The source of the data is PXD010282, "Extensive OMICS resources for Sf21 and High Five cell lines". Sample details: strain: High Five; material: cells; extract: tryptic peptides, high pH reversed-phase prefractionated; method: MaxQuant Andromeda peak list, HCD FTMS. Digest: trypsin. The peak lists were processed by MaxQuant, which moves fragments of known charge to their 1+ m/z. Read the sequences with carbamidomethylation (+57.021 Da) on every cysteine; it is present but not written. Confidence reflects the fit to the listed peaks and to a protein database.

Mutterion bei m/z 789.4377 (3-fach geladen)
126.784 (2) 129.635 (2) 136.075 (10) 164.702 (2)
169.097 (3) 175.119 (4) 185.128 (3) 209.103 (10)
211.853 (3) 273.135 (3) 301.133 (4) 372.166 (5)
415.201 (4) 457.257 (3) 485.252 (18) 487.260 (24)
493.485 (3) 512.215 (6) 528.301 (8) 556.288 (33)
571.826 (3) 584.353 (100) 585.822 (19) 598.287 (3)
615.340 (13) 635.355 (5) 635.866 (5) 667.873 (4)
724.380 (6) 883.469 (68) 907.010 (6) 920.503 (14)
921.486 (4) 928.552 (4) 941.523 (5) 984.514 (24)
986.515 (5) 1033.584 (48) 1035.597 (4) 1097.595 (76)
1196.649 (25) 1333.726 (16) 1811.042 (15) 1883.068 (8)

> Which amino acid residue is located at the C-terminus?
The residue is arginine (R).

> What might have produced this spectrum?
ALYHAPAPVLHVLTPSDPAQLR
Confidence in the match: very strong, 99%

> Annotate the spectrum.
175.119 (y1 +R), 584.353 (y5), 883.469 (y8 +PSD), 984.514 (y9 +T), 1097.595 (y10 +L), 1333.726 (y12 +HV), 1811.042 (y17), 941.523 (y18^2+ +A), 185.128 (b2 +AL), 485.252 (b4 +YH), 556.288 (b5 +A), 724.380 (b7 +PA), 920.503 (b9 +PV), 1033.584 (b10 +L), 585.822 (b11^2+ +H), 635.355 (b12^2+ +V), 457.257 (a4), 169.097 (int. AP), 209.103 (int. HA), 372.166 (int. YHA), 136.075 (Y immonium)

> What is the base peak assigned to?
The ion y5 accounts for m/z 584.353: the last 5 residues (PAQLR), charge 1+.

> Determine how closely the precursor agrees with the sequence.
Using the theoretical m/z of 789.4375, one obtains an error of +0.3 ppm.